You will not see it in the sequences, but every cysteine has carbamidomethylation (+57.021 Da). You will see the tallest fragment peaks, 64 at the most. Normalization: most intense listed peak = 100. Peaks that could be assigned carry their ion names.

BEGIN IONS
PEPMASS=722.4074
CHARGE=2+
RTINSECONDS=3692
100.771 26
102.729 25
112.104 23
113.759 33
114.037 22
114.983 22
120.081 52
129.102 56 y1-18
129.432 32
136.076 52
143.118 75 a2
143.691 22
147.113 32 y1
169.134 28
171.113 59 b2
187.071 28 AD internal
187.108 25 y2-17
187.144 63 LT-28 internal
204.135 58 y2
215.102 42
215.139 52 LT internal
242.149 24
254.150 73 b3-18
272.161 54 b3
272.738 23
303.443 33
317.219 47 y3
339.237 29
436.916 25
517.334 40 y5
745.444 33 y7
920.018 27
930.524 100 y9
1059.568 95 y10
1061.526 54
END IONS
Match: GLTLENADLSLLGK
Conf.: 99%
Mods: none
Calculated mass: 1442.7981 Da
Cleavages seen: 9 of 13
Protein match: Chaperonin GroEL 2 (groEL2, P9WPE7)
Species: Mycobacterium tuberculosis
Measured neutral mass: 1442.800 Da
Peptide ends: one end was not made by the enzyme
Residues whose order the peaks leave open: G1-L2, N6-A7, D8-L9, S10-L11

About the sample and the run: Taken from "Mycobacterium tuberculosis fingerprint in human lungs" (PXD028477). Organisms in this study: Homo sapiens and Mycobacterium tuberculosis H37Rv. Experimental condition: material: exhaled breath condensate; extract: total protein, trypsin digest. The peptides result from digestion with trypsin. Measurements were performed with Q Exactive HF-X as the instrument.